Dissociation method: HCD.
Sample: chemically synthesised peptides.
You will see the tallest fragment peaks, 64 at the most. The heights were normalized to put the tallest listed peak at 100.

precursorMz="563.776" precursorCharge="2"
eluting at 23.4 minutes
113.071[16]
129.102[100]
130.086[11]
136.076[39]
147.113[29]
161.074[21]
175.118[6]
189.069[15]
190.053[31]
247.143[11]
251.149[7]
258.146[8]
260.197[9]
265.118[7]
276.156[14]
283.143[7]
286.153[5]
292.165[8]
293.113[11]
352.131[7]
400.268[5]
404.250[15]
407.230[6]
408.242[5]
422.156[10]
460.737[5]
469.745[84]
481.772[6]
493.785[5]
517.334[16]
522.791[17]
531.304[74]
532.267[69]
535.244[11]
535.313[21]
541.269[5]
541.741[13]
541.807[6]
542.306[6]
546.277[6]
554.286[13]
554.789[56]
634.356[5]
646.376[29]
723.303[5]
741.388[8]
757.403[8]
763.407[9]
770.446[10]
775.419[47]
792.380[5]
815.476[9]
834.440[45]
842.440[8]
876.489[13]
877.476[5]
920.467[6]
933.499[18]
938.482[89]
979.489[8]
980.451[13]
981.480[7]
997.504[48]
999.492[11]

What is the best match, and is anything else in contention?
GMYEELKEK (0.99)

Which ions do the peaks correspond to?
129.102 -> y1-H2O, 938.482 -> y7, 469.745 -> y7(2+), 775.419 -> y6, 136.076 -> immonium Y, 646.376 -> y5, 147.113 -> y1, 161.074 -> a2, 517.334 -> y4, 404.250 -> y3, 189.069 -> b2, 276.156 -> y2, 130.086 -> y1-NH3, 422.156 -> int. YEE, 258.146 -> y2-H2O, 757.403 -> y6-H2O, 352.131 -> b3, 920.467 -> y7-H2O, 723.303 -> b6, 460.737 -> y7-H2O(2+)
Probable co-eluting peptide: VWTPEDPRK, charge 2, m/z 564.30; its peaks: 286.153 -> b2, 400.268 -> y3, 741.388 -> y6, 842.440 -> y7, 981.480 -> b8